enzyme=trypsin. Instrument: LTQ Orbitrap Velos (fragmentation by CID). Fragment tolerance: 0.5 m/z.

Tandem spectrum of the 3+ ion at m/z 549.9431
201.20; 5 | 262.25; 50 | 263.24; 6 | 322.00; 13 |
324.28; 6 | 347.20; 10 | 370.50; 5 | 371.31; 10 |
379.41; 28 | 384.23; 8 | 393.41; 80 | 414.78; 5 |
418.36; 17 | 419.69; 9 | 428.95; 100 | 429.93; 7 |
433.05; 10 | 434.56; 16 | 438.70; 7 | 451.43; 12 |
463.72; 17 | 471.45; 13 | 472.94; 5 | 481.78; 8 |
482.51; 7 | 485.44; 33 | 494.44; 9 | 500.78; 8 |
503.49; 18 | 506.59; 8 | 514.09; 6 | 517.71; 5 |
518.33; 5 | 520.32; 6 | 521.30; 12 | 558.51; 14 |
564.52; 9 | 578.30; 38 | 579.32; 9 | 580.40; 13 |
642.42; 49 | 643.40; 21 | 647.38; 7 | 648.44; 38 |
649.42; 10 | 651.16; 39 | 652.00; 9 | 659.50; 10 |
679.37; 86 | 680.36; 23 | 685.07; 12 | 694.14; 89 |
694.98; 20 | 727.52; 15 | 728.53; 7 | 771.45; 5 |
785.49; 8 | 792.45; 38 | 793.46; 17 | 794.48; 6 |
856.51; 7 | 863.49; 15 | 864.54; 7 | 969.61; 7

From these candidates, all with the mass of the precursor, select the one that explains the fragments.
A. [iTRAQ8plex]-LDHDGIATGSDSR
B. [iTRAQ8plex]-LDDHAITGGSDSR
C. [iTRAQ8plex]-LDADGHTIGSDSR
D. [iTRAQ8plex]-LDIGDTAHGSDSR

B
How many b and y ions match? 12 for A, 19 for B, 7 for C and 8 for D.

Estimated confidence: 99%
Peak assignments: 262.25 (y2 +SR); 521.30 (y5 +GSD); 578.30 (y6 +G); 679.37 (y7 +T); 792.45 (y8 +I); 863.49 (y9 +A); 500.78 (y10²⁺ +H); 558.51 (y11²⁺ +D); 418.36 (b1 +[iTRAQ8plex]-L); 648.44 (b3 +DD); 785.49 (b4 +H); 393.41 (b4²⁺); 856.51 (b5 +A); 428.95 (b5²⁺); 969.61 (b6 +I); 485.44 (b6²⁺); 564.52 (b8²⁺ +TG); 694.14 (b11²⁺ +GSD); 685.07 (b11-H2O²⁺); 579.32 (y6 isotope); 649.42 (b3 isotope); 680.36 (y7 isotope); 793.46 (y8 isotope); 864.54 (y9 isotope)